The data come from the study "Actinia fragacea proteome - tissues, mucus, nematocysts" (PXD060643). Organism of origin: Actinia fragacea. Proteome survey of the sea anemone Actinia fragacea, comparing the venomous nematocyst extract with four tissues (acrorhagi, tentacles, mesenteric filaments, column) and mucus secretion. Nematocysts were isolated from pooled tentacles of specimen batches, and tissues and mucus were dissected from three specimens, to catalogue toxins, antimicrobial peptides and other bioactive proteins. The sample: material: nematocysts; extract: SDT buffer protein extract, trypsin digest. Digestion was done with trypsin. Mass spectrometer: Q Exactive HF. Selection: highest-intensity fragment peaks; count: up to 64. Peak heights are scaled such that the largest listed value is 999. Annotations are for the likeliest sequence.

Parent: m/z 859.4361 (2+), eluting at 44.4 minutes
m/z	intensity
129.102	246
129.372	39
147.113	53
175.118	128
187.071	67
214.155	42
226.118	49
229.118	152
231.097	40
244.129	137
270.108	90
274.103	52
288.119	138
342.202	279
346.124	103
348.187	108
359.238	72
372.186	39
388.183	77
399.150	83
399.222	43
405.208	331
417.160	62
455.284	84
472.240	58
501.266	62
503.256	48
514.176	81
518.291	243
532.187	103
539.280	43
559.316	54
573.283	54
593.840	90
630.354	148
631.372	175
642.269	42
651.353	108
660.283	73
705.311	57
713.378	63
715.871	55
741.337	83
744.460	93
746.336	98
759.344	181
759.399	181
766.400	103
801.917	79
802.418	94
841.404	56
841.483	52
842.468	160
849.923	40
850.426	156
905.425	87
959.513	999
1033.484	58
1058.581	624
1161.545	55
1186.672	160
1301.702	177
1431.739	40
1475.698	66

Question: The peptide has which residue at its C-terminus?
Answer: It is arginine (R).

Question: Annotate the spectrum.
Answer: y1 = 175.118; y3 = 359.238; y5 = 559.316; y6 = 630.354; y7 = 759.399; y9 = 959.513; y10 = 1058.581; y11 = 1186.672; y11 2+ = 593.840; y12 = 1301.702; y12 2+ = 651.353; y13 2+ = 715.871; y14 2+ = 766.400; y15 2+ = 801.917; b2 = 187.071; b3 = 288.119; b4 = 417.160; b5 = 532.187; b6 = 660.283; b7 = 759.344; b3-H2O = 270.108; b4-H2O = 399.150; b5-H2O = 514.176; b6-H2O = 642.269; b7-H2O = 741.337; prec-H2O 2+ = 850.426; int. VE = 229.118; int. TE = 231.097; int. DK = 244.129; int. TED = 346.124; int. EDKV = 472.240; y15 2+ iso1 = 802.418

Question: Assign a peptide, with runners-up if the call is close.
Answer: DATEDKVTVEAAEAIR
Estimated confidence: 0.99
Probable co-eluting peptide: QISNLQQSISDAEQR/2 at m/z 858.93, with y4 = 503.256; y6 = 705.311; y8 = 905.425; y9 = 1033.484; y10 = 1161.545; y13 = 1475.698